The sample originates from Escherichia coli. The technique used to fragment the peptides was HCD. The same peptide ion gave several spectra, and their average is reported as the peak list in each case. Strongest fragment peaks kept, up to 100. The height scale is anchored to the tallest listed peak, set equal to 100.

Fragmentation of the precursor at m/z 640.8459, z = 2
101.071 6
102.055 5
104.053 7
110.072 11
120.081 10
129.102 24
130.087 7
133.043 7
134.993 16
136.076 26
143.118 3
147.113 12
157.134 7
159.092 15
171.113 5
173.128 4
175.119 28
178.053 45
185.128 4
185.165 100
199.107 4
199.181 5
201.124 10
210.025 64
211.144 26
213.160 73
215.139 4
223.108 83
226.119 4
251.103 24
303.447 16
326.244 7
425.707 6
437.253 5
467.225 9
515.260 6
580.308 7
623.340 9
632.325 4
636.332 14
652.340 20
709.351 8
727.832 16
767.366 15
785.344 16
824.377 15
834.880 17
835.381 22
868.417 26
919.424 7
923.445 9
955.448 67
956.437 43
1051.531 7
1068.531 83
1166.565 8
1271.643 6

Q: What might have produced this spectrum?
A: VILSTDSQYVR, secure, 99%

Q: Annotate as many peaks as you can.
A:
- Q immonium, 101.071
- Y immonium, 136.076
- internal-LS-CO, 173.128
- y1, 175.119
- a2, 185.165
- internal-LS, 201.124
- b2, 213.160
- b3, 326.244
- y7-H2O 2+, 425.707
- y3, 437.253
- y5, 652.340
- y6, 767.366
- y7, 868.417
- y8, 955.448
- y8 M+1, 956.437
- y9, 1068.531

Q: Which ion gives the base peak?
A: The peak at m/z 185.165 is assigned to a2, which represents the first 2 residues (VI), charge 1+, minus CO.

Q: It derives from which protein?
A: Ribonuclease HI (rnhA, P0A7Y4), residues 65 to 75.

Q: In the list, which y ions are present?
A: y1, y3, y5, y6, y7, y8 and y9.